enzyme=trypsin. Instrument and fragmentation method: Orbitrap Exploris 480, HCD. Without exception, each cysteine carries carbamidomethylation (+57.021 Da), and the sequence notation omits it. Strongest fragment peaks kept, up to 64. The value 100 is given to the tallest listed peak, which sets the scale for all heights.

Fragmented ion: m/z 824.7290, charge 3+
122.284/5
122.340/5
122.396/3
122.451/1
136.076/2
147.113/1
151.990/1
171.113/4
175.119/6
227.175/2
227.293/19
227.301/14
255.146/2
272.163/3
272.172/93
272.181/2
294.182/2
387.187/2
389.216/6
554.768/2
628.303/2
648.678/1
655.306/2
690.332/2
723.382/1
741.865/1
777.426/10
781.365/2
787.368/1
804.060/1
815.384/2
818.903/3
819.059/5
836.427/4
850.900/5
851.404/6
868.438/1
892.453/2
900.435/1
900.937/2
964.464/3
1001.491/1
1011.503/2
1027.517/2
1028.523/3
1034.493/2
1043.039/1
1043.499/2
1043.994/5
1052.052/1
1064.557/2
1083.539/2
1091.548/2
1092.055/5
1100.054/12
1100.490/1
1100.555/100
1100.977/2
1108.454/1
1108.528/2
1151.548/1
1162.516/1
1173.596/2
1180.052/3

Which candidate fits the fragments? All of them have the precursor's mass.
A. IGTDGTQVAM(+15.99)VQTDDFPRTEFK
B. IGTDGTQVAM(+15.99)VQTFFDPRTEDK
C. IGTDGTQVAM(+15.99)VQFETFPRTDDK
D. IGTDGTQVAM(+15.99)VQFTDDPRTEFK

IGTDGTQVAM(+15.99)VQFTDDPRTEFK, option D. Matched b and y ions per candidate: 16 for A, 13 for B, 15 for C and 19 for D.

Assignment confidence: almost certain
Fragment annotation: 147.113 = y1, 171.113 = b2, 272.163 = b3, 294.182 = y2, 387.187 = b4, 389.216 = y6(2+), 554.768 = y9(2+), 628.303 = y10(2+), 655.306 = b7-18, 741.865 = y12(2+), 777.426 = y6, 815.384 = y13(2+), 818.903 = y14-64(2+), 819.059 = prec-17(3+), 850.900 = y14(2+), 851.404 = y14(2+)+i, 868.438 = y15-64(2+), 892.453 = y7, 900.435 = y15(2+), 900.937 = y15(2+)+i, 964.464 = y16(2+), 1011.503 = y18-64(2+), 1034.493 = y18-18(2+), 1043.499 = y18(2+), 1108.528 = y9, 1151.548 = y20(2+), 1180.052 = y21(2+)